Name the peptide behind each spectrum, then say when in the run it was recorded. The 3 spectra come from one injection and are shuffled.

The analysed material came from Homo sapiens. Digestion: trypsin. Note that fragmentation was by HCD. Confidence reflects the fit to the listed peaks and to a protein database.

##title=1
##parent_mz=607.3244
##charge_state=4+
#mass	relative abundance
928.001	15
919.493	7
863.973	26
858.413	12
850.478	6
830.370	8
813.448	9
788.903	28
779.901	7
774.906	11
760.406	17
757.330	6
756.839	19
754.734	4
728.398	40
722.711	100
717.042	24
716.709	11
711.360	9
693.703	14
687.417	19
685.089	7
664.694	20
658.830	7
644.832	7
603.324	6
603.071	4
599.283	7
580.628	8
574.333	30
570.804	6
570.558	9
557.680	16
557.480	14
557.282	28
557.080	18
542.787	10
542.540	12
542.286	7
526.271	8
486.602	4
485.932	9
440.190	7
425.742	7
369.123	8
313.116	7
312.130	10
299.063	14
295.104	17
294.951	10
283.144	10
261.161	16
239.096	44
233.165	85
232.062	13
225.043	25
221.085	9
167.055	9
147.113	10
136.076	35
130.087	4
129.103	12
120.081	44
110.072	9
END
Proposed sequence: FISSHQTGIPARGSHYIANNKK - 99%
Fragment ions: 722.711: y20^3 | 233.165: a2 | 120.081: imm(F) | 728.398: y13^2 | 136.076: imm(Y) | 574.333: y5 | 788.903: b15^2 | 863.973: y16^2 | 664.694: y18^3 | 687.417: y6 | 760.406: y21^3 | 261.161: b2 | 928.001: y17^2 | 693.703: y19^3 | 129.103: y1-18 | 542.540: y20^4+i | 858.413: b8 | 312.130: int. SSH | 147.113: y1 | 542.787: y20^4+2i | 570.558: y21^4 | 485.932: y13^3 | 813.448: y15^2 | 110.072: imm(H) | 580.628: b16^3 | 526.271: b15^3 | 542.286: y20^4 | 440.190: int. SSHQ | 425.742: y7^2 | 919.493: y17-17^2 | 779.901: b15-18^2 | 603.324: p-17^4+i | 570.804: y21^4+i | 850.478: y7 | 603.071: p-17^4 | 130.087: y1-17
RT: 29.8 min

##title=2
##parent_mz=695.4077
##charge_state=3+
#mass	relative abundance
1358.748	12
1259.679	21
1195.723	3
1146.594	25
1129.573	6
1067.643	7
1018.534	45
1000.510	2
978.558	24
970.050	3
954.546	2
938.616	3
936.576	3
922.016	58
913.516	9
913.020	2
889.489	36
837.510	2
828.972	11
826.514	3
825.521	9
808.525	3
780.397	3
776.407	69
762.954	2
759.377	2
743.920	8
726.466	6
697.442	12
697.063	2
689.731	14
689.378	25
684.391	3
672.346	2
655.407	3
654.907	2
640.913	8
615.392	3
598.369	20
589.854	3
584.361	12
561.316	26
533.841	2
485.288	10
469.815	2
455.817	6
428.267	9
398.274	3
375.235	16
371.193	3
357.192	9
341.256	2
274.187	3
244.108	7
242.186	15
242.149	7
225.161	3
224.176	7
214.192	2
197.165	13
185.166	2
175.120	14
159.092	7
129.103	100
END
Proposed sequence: KLWGLKVLQELSQWTVR - 99%
Fragment ions: 776.407: y6 | 922.016: y15^2 | 1018.534: y8 | 889.489: y7 | 561.316: y4 | 1146.594: y9 | 689.378: y5 | 978.558: y16^2 | 1259.679: y10 | 598.369: b5 | 375.235: y3 | 242.186: b2 | 175.120: y1 | 689.731: p-17^3 | 1358.748: y11 | 828.972: y14^2 | 485.288: b4 | 357.192: int. LWG | 913.516: y15-17^2 | 428.267: b3 | 743.920: y12^2 | 224.176: b2-18 | 244.108: int. WG | 242.149: int. LQ | 159.092: imm(W) | 1129.573: y9-17 | 726.466: b6 | 274.187: y2 | 655.407: b11^2+i | 938.616: b8 | 371.193: int. LQE | 225.161: b2-17 | 970.050: y16-17^2 | 398.274: int. GLKV | 1195.723: b10 | 589.854: b10-17^2 | 341.256: int. LKV | 1000.510: y8-18 | 533.841: b9^2 | 672.346: y5-17 | 913.020: y15-18^2 | 654.907: b11^2 | 759.377: y6-17 | 469.815: b8^2 | 214.192: a2
RT: 57.9 min

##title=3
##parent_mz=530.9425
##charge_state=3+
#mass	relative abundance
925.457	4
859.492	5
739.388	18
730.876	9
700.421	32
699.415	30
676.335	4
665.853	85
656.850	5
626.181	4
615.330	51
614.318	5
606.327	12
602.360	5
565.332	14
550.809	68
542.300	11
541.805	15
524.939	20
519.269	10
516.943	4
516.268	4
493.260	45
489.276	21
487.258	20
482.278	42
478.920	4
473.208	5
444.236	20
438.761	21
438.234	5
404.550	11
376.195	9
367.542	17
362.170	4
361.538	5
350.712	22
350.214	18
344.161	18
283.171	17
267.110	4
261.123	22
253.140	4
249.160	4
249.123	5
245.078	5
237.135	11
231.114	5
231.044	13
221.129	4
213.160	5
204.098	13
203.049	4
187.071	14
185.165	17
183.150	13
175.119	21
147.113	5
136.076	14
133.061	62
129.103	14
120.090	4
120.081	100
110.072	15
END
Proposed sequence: [+42.0106]-AFTEHSPLTPHRR - 99%
Fragment ions: 120.081: imm(F) | 665.853: y11^2 | 550.809: y9^2 | 615.330: y10^2 | 493.260: y12^3 | 482.278: y8^2 | 261.123: b2 | 175.119: y1 | 438.761: y7^2 | 524.939: p-18^3 | 444.236: y11^3 | 344.161: b3-18 | 739.388: y12^2 | 283.171: y4^2 | 110.072: imm(H) | 541.805: y9-18^2 | 565.332: y4 | 606.327: y10-18^2 | 542.300: y9-17^2 | 730.876: y12-17^2 | 859.492: y7-17 | 473.208: b4-18 | 656.850: y11-18^2 | 249.123: int. FT | 231.114: int. FT-18 | 221.129: int. FT-28 | 362.170: b3 | 267.110: int. EH
RT: 35.2 min